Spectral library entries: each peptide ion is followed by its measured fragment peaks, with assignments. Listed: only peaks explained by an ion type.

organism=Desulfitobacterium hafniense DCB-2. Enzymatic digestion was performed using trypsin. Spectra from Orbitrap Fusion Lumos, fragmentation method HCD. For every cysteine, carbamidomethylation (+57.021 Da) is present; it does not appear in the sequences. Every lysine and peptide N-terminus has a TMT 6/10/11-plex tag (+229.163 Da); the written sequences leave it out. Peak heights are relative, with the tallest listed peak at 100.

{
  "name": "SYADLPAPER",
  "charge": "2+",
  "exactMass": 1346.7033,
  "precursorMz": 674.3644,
  "ions": [[136.077, 6, "imm(Y)"], [141.103, 10, "internal PA-28"], [158.094, 6, "y_1-17"], [169.098, 9, "internal PA"], [175.120, 35, "y_1"], [199.109, 8, "internal PE-28"], [227.104, 14, "internal PE"], [230.172, 60, "whole tag"], [287.137, 7, "y_2-17"], [289.209, 8, "a_1"], [317.205, 17, "b_1"], [384.190, 42, "y_3-17"], [401.217, 11, "y_3"], [452.275, 5, "a_2"], [472.255, 5, "y_4"], [480.269, 10, "b_2"], [551.307, 8, "b_3"], [552.281, 7, "y_5-17"], [569.308, 15, "y_5"], [665.362, 6, "parent-18^2"], [666.334, 100, "b_4"], [682.392, 80, "y_6"], [779.418, 35, "b_5"], [797.419, 5, "y_7"], [868.457, 6, "y_8"], [876.472, 9, "b_6"], [919.516, 5, "a_7"], [947.510, 13, "b_7"], [1013.513, 4, "y_9-18"], [1031.524, 13, "y_9"]]
}
Confidence: 99%

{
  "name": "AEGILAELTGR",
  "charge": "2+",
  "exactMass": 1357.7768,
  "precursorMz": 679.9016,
  "ions": [[102.056, 8, "imm(E)"], [112.088, 10, "imm(R-17)"], [158.093, 25, "y_1-17"], [159.077, 5, "internal TG"], [175.120, 41, "y_1"], [185.130, 7, "internal LA"], [201.088, 8, "internal AE"], [215.115, 11, "y_2-17"], [215.141, 9, "internal LT"], [230.172, 100, "whole tag"], [232.142, 9, "y_2"], [273.214, 27, "a_1"], [301.209, 37, "b_1"], [314.174, 8, "internal LAE"], [316.164, 18, "y_3-17"], [333.190, 11, "y_3"], [402.258, 12, "a_2"], [429.248, 7, "y_4-17"], [430.253, 34, "b_2"], [446.275, 39, "y_4"], [487.275, 43, "b_3"], [572.364, 24, "a_4"], [575.318, 7, "y_5"], [600.359, 73, "b_4"], [646.356, 14, "y_6"], [670.893, 7, "parent-18^2"], [685.449, 6, "a_5"], [713.444, 69, "b_5"], [759.440, 19, "y_7"], [784.482, 53, "b_6"], [872.527, 6, "y_8"], [885.528, 8, "a_7"], [913.524, 84, "b_7"], [929.547, 47, "y_9"], [1026.611, 14, "b_8"], [1058.589, 37, "y_10"], [1127.658, 5, "b_9"]]
}
Confidence: 99%

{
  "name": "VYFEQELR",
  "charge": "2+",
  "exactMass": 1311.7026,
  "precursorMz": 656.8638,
  "ions": [[101.072, 5, "imm(Q)"], [102.056, 10, "imm(E)"], [112.088, 4, "imm(R-17)"], [120.082, 13, "imm(F)"], [136.077, 14, "imm(Y)"], [158.094, 21, "y_1-17"], [175.120, 67, "y_1"], [230.172, 100, "whole tag"], [240.100, 13, "internal EQ-18"], [258.111, 14, "internal EQ"], [271.179, 18, "y_2-17"], [277.121, 7, "internal FE"], [283.146, 18, "internal YF-28"], [288.205, 72, "y_2"], [301.246, 39, "a_1"], [311.142, 11, "internal YF"], [329.241, 47, "b_1"], [369.144, 6, "internal EQE-18"], [387.154, 4, "internal EQE"], [405.180, 5, "internal FEQ"], [417.249, 4, "y_3"], [440.185, 6, "internal YFE"], [464.311, 8, "a_2"], [492.306, 49, "b_2"], [528.282, 5, "y_4-17"], [534.224, 4, "internal FEQE"], [545.309, 28, "y_4"], [568.245, 4, "internal YFEQ"], [611.381, 12, "a_3"], [639.376, 46, "b_3"], [674.352, 7, "y_5"], [740.424, 15, "a_4"], [768.419, 57, "b_4"], [821.421, 17, "y_6"], [868.483, 11, "a_5"], [896.478, 39, "b_5"], [967.460, 4, "y_7-17"], [984.486, 58, "y_7"], [997.527, 16, "a_6"], [1008.497, 4, "b_6-17"], [1025.522, 39, "b_6"]]
}
Confidence: 99%

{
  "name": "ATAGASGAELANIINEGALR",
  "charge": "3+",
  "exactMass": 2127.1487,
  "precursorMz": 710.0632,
  "ions": [[102.056, 11, "imm(E)"], [158.094, 6, "y_1-17"], [175.120, 21, "y_1"], [186.089, 10, "internal AN"], [200.141, 17, "internal NI-28"], [201.089, 13, "internal AE"], [216.100, 6, "internal GAS"], [228.136, 10, "internal NI"], [230.172, 36, "whole tag"], [244.095, 9, "internal NE"], [258.110, 11, "internal GAE"], [271.179, 8, "y_2-17"], [288.206, 8, "y_2"], [299.174, 12, "internal LAN"], [301.210, 10, "b_1"], [372.154, 8, "internal NEGA"], [402.258, 11, "b_2"], [416.265, 28, "y_4"], [473.297, 17, "b_3"], [530.318, 43, "b_4"], [545.309, 11, "y_5"], [573.361, 14, "a_5"], [601.356, 42, "b_5"], [642.326, 9, "y_6-17"], [659.352, 34, "y_6"], [688.389, 27, "b_6"], [727.397, 12, "b_7-18"], [745.411, 65, "b_7"], [772.437, 80, "y_7"], [788.453, 6, "a_8"], [816.448, 44, "b_8"], [885.521, 18, "y_8"], [917.497, 12, "a_9"], [945.491, 100, "b_9"], [982.541, 8, "y_9-17"], [999.565, 48, "y_9"], [1053.580, 9, "y_10-17"], [1058.577, 13, "b_10"], [1070.603, 36, "y_10"], [1166.660, 6, "y_11-17"], [1183.689, 10, "y_11"]]
}
Confidence: 99%